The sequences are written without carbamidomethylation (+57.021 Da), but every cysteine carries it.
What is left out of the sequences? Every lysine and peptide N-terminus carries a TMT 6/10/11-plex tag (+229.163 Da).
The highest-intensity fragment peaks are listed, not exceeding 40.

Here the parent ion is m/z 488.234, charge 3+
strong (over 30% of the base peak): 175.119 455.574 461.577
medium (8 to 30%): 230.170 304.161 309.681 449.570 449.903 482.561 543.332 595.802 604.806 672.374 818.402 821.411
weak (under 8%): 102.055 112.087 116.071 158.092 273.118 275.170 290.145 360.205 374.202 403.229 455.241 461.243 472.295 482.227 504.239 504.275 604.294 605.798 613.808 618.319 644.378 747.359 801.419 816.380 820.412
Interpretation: YRS[Phospho]ENTLDR
Reliability: near certain
PTMs: phosphorylation on S3; Calculated mass: 1461.6816 Da; Share of listed intensity explained: 52%; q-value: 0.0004; Species: Danio rerio; Residues whose order the peaks leave open: Y1-R2
Annotation:
102.055 immonium E
112.087 immonium R-NH3
158.092 y1-NH3
175.119 y1
230.170 tag ion
273.118 y2-NH3
275.170 b2(2+)
290.145 y2
309.681 b3-H3PO4(2+)
374.202 b4-H3PO4(2+)
403.229 y3
455.574 prec-H3PO4(3+)
482.227 prec-H2O(3+)
482.561 prec-NH3(3+)
504.275 y4
595.802 b8-H3PO4(2+)
618.319 y5
747.359 y6
816.380 y7-H3PO4

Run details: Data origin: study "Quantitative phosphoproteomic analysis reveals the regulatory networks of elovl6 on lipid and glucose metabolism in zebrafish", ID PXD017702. Organism of origin: Danio rerio. The study asks how loss of the fatty acid elongase elovl6 rewires lipid and glucose metabolism in zebrafish liver. Livers of wild-type and elovl6 knockout fish (three fish pooled per sample, three samples per genotype) were analysed by transcriptomics, TMT proteomics and TMT phosphoproteomics. These runs are high-pH fractions of one TMT-labelled, phosphopeptide-enriched pool holding both genotypes. Sample conditions: material: liver; extract: IMAC phosphopeptide enrichment; tmt mix: wild type and elovl6 knockout livers. Proteins were digested with trypsin. Mass spectrometer: Q Exactive Plus. Fragmentation method: HCD.